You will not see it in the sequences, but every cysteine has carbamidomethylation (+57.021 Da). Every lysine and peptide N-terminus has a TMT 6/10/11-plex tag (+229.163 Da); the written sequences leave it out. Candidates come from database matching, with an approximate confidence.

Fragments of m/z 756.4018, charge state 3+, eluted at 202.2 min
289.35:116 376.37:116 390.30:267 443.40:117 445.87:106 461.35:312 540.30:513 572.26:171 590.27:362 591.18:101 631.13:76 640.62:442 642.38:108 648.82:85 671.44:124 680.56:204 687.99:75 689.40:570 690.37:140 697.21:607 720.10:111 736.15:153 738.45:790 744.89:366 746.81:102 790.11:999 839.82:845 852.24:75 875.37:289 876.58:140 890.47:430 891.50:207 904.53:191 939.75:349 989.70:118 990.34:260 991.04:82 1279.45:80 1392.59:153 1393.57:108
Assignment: DLALFTPYEIWVEATNR (99%)
Modified residues: only the fixed ones | Elemental formula: C103[13C]4H160N23[15N]O30 | Calculated mass: 2266.1837 Da | Share of listed intensity explained: 70% | Bond coverage: 9 of 16 | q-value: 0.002 | Species: Mus musculus | Order not fixed by the main ion series: D1-L4, F5-T6, P7-E9, N16-R17
Fragment matches:
| m/z | ion |
|---|---|
| 289.35 | y2 |
| 390.30 | y3 |
| 445.87 | b6(2+) |
| 461.35 | y4 |
| 572.26 | y5-H2O |
| 590.27 | y5 |
| 591.18 | y5+i |
| 631.13 | b9-H2O(2+) |
| 640.62 | b9(2+) or y10(2+) |
| 642.38 | b4 |
| 671.44 | y6-H2O |
| 680.56 | y11-H2O(2+) |
| 687.99 | b10-H2O(2+) |
| 689.40 | y6 or y11(2+) |
| 697.21 | b10(2+) |
| 790.11 | b11(2+) |
| 839.82 | b12(2+) |
| 875.37 | y7 |
| 890.47 | b6 |
| 891.50 | b6+i |
| 939.75 | b14(2+) |
| 990.34 | b15(2+) |
| 1279.45 | b9 |
| 1392.59 | b10 |
| 1393.57 | b10+i |

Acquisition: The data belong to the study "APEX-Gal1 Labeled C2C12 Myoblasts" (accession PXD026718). The sample was prepared from Mus musculus. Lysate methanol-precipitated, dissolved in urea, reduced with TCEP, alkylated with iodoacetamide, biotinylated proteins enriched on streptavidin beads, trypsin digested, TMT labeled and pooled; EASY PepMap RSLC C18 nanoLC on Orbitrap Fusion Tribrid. Sample conditions: strain: C2C12; material: myoblast cells; treatment: APEX-galectin-1 proximity labeling; extract: streptavidin enrichment of biotinylated proteins. Protein digestion was performed with trypsin. Instrument: Orbitrap Fusion, CID. Expect fragment mass errors of up to 0.5 m/z.